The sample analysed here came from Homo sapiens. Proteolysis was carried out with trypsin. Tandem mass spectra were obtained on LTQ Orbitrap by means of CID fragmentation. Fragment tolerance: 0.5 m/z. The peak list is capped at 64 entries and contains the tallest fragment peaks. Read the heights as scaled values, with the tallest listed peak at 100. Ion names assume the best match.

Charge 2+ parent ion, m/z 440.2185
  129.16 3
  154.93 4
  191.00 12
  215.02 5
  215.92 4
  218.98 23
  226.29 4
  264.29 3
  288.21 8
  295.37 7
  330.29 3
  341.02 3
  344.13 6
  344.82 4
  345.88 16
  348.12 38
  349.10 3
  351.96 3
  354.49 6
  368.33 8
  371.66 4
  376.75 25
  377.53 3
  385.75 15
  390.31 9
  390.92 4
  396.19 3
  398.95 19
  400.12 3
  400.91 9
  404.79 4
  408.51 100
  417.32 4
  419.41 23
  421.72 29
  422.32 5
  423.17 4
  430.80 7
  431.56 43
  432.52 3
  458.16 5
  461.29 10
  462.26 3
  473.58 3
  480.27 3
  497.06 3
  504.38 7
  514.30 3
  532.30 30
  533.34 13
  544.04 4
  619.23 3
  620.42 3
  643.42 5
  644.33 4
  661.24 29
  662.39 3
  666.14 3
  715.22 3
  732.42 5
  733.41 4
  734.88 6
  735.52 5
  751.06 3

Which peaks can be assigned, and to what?
419.41  y4+
532.30  y5+ +L
661.24  y6+ +E
732.42  y7+ +A
218.98  b2+ +M[Oxidation]A
461.29  b4+ +EL
619.23  b6+ +AS
643.42  y6-H2O+
191.00  a2+
348.12  b3+ or y3+
431.56  precursor-H2O++
462.26  b4+ isotope
533.34  y5+ isotope
662.39  y6+ isotope

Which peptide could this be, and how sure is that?
M[Oxidation]AELASNK
Estimated probability: 99%

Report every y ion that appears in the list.
y4, y5, y6 and y7.

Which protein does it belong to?
Spectrin beta chain, non-erythrocytic 1 (SPTBN1, Q01082), residues 1320 to 1327.

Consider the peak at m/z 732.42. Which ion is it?
At m/z 732.42 the ion is y7+, which denotes the last 7 residues (AELASNK), charge 1+.

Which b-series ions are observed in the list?
b2, b4 and b6.